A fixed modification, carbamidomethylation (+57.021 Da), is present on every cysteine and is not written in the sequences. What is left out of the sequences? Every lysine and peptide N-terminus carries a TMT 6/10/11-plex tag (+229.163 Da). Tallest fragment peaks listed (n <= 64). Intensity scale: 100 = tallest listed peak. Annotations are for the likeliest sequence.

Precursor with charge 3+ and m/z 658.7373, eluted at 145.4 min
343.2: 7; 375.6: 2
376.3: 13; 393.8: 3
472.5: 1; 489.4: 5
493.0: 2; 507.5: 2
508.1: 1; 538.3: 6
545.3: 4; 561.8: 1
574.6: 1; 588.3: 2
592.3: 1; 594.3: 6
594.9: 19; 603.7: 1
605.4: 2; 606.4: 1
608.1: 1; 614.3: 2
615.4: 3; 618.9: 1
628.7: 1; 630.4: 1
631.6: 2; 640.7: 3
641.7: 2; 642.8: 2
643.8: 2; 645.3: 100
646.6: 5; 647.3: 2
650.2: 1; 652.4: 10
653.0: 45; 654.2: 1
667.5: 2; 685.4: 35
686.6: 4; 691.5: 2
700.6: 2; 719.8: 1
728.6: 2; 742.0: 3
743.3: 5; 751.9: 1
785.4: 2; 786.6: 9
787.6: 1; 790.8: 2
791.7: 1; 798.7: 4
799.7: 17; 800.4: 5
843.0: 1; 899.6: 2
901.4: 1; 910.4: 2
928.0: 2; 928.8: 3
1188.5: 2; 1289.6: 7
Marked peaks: 376.3 is y1+, 489.4 is y2+, 685.4 is y4+, 343.2 is y4++, 786.6 is y5+, 393.8 is y5++, 799.7 is b7+, 928.8 is b8+, 538.3 is b9++, 594.9 is b10++, 645.3 is b11++, 667.5 is y4-H2O+, 653.0 is prec-H2O+++, 686.6 is y4+ iso1, 787.6 is y5+ iso1
Proposed sequence: GTALGVAEFLTPVLK
Confidence in the match: 99%
Modifications: only the fixed ones; Molecular formula: C87[13C]8H158N18[15N]2O24; Precursor mass error: -3.4 ppm; Matched intensity: 70%; Backbone bonds with an ion: 7 of 14; Protein: Ubiquitin-like-conjugating enzyme ATG3 (ATG3, A0A671TY98); Measured neutral mass: 1973.190 Da; Order not shown by the fragments: G1-A7, P12-V13

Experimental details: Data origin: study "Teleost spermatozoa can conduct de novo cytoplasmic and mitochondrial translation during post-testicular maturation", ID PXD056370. Species sampled: Sparus aurata. The digesting enzyme was trypsin. These are CID spectra. Fragments were measured at unit resolution, so match them within 0.5 m/z.